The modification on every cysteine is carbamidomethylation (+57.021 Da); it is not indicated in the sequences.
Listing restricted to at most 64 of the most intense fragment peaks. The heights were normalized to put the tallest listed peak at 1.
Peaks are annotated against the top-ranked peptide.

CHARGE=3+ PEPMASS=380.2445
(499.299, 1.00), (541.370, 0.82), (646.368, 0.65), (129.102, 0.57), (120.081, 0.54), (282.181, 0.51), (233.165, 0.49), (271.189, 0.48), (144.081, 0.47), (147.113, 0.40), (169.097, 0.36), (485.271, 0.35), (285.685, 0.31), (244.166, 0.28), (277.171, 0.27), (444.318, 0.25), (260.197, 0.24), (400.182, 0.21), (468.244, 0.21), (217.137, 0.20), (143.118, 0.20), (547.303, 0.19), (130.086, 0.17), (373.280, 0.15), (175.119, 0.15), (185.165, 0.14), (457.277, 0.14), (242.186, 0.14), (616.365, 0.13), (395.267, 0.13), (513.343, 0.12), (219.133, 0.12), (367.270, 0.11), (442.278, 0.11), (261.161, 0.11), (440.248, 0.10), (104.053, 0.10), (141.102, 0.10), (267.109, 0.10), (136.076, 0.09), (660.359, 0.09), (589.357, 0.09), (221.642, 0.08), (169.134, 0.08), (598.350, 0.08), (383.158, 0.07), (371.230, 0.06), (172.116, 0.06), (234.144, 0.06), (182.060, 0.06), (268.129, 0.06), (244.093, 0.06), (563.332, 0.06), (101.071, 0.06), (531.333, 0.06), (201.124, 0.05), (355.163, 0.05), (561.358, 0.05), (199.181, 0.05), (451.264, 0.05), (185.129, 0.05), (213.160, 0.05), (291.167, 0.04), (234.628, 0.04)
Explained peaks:
- 147.113: y1 +K
- 260.197: y2 +L
- 373.280: y3 +L
- 444.318: y4 +A
- 541.370: y5 +P
- 271.189: y5++
- 242.186: b2 +IK
- 371.230: b3 +E
- 485.271: b4 +N
- 598.350: b5 +I
- 129.102: y1-H2O
- 130.086: y1-NH3
- 468.244: b4-NH3
- 234.628: b4-NH3++
- 291.167: b5-NH3++
- 457.277: a4
- 282.181: int. IPA
- 395.267: int. IPAL
Proposed sequence: IKENIPALLK, probable or IKQDIPALLK, outside chance
The evidence is split between these peptides.
Formula: C53H95N13O14
Precursor error: -0.4 ppm
Bonds covered: 8 of 9
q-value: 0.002
Neutral mass: 1137.712 Da

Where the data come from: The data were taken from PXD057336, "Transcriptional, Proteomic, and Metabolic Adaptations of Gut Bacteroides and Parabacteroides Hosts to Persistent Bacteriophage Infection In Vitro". Cleaved with trypsin. The instrument in this experiment was Orbitrap Exploris 480; ions were fragmented by HCD.